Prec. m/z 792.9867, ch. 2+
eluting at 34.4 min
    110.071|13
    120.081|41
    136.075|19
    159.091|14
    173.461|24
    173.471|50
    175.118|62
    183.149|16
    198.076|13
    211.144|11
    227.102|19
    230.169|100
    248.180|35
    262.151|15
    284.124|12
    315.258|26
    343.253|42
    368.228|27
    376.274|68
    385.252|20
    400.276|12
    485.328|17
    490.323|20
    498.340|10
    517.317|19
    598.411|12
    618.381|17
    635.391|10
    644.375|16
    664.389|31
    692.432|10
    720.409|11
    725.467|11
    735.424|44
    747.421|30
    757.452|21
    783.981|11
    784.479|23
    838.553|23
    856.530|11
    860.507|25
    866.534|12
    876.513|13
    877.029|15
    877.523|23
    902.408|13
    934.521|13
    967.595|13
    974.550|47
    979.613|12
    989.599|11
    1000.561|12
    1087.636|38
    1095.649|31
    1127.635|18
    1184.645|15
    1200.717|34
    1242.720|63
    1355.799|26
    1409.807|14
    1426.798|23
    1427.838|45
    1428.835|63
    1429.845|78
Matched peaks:
175.118: y(1)+ +R
385.252: y(3)+ +PI
498.340: y(4)+ +L
725.467: y(6)+ +NL
838.553: y(7)+ +I
967.595: y(8)+ +E
1095.649: y(9)+ +Q
1242.720: y(10)+ +F
343.253: b(1)+ +(tmt)-L
490.323: b(2)+ +F
618.381: b(3)+ +Q
747.421: b(4)+ +E
860.507: b(5)+ +I
974.550: b(6)+ +N
1087.636: b(7)+ +L
1200.717: b(8)+ +L
368.228: y(3)-NH3+
315.258: a(1)+
783.981: prec-H2O++
784.479: prec-NH3++
120.081: immonium F
230.169: tag ion
Plausible peptides:
  (tmt)-LFQEINLLPIR - very strong, 99%
Molecular formula: C72[13C]4H126N17[15N]O18; Precursor mass error: -0.9 ppm; Cleavages seen: 9 of 10; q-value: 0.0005; Protein: Putative DNA repair protein (CTHT_0071680, G0SFQ0); Position in protein: 319-329; Organism: Chaetomium thermophilum; Precursor neutral mass: 1583.959 Da; Residues whose order the peaks leave open: P9-I10

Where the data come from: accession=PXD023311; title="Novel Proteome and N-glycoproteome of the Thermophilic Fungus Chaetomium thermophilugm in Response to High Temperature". This sample is of Thermochaetoides thermophila origin. Proteins were subjected to digestion with trypsin. Measured on Q Exactive Plus (HCD).